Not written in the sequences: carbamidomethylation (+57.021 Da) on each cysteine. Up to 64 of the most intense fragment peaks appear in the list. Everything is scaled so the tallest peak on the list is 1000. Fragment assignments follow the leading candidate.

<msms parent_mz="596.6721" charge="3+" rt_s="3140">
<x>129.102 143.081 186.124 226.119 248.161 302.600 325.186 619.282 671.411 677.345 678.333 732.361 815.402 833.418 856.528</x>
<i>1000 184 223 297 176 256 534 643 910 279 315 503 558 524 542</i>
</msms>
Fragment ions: 248.161 y2 +TK; 671.411 y6; 856.528 y8 +GK; 619.282 b5; 833.418 b7 +LT; 129.102 y1-H2O; 815.402 b7-H2O; 186.124 internal GK; 226.119 internal PQ; 325.186 internal PQV
First choice: REGFELTVGKPQVVTK
Est. probability: 90%
Modifications: none
Chemical formula: C80H134N22O24
Intensity explained: 78%
Cleavages seen: 5 of 15
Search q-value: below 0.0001
Stretches of unproven order: R1-E5, L6-T7, G9-K10, P11-V14, T15-K16

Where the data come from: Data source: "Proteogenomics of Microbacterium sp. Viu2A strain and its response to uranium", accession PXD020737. Sample from Microbacterium sp. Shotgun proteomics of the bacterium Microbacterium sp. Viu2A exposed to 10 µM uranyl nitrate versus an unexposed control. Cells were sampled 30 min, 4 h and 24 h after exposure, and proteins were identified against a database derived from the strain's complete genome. Recorded for this sample: strain: Viu2A. The proteins underwent trypsin digestion. Acquired on Q Exactive HF.